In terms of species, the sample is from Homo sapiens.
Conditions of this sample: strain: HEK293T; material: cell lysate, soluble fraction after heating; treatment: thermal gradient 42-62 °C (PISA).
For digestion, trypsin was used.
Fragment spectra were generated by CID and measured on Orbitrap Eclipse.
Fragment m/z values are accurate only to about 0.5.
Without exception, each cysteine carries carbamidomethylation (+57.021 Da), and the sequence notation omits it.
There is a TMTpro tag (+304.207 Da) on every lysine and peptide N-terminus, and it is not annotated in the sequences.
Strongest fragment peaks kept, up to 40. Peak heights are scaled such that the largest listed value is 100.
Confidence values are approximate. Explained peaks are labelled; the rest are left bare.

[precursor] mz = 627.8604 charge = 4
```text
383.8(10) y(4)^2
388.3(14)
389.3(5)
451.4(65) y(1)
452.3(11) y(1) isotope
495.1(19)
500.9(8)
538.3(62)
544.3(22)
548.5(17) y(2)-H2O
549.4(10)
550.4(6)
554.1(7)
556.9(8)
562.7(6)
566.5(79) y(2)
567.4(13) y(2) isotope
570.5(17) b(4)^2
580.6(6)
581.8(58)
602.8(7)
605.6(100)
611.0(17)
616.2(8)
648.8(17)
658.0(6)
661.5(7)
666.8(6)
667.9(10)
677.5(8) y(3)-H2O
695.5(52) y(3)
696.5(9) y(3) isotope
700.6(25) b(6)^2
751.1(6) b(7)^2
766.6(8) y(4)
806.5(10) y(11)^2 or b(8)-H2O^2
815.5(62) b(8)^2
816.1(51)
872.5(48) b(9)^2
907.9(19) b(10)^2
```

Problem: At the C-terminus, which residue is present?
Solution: K (lysine).

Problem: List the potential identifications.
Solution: KCLELFTELAEDK
Certainty: 0.99

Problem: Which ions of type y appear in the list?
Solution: y1, y2, y3 and y4.

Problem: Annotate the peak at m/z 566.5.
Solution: The peak at m/z 566.5 is y(2): the last 2 residues (DK), charge 1+.

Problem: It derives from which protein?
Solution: Heat shock protein HSP 90-alpha (HSP90AA1, P07900), residues 419 to 431.